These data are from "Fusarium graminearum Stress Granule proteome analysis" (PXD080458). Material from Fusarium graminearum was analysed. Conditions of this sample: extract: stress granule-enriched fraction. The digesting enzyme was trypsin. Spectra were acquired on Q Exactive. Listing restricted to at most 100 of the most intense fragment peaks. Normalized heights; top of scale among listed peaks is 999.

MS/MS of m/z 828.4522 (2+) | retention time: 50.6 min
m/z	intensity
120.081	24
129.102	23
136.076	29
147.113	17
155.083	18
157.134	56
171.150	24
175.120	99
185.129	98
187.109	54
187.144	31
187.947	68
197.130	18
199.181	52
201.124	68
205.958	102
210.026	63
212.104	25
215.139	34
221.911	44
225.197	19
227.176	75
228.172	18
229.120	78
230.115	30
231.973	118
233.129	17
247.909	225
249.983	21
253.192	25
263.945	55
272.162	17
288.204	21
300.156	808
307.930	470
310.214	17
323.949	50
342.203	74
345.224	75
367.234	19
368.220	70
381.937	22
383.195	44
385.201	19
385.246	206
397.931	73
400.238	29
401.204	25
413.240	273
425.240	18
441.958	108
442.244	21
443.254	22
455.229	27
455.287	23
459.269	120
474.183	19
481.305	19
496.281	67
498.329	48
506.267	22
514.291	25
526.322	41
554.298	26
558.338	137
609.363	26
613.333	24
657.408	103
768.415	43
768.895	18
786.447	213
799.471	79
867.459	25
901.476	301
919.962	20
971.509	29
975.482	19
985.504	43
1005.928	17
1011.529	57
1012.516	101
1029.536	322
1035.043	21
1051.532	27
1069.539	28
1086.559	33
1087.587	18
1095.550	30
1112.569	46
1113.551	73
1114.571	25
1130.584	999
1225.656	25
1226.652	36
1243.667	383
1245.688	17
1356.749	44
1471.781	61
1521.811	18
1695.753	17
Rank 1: IADLLTQDEVVNGLR
Assignment confidence: 0.99
PTMs: none
Calculated mass: 1654.8890 Da
Bonds covered: 13 of 14
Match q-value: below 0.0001
Protein: PCI domain-containing protein (FUG_LOCUS356035, A0A4E9DZ36)
Organism: Gibberella zeae
Measured neutral mass: 1654.890 Da
Order taken from the database: I1-A2
Interpreted peaks: y10 at 1130.584, b3 at 300.156, y11 at 1243.667, y9 at 1029.536, y8 at 901.476, b4 at 413.240, y7 at 786.447, a4 at 385.246, y5 at 558.338, y4 at 459.269, y6 at 657.408, y9-NH3 at 1012.516, y1 at 175.120, b2 at 185.129, int. DL at 229.120, int. LL at 227.176, y3 at 345.224, int. DLL at 342.203, y10-NH3 at 1113.551, int. DL-CO at 201.124, y13 at 1471.781, y9-H2O at 1011.529, a2 at 157.134, int. LL-CO at 199.181, a5 at 498.329, y10-H2O at 1112.569, y12 at 1356.749, b5 at 526.322, y11-H2O isotope at 1226.652, int. LT at 215.139, int. LT-CO at 187.144, int. TQ at 230.115, b6-H2O at 609.363, y11-H2O at 1225.656, int. TQ-H2O at 212.104, y11-H2O++ at 613.333, int. DLLT at 443.254, y9-H2O++ at 506.267, y2 at 288.204, y4-NH3 at 442.244, int. TQDE at 474.183, int. LT-H2O at 197.130, a3 at 272.162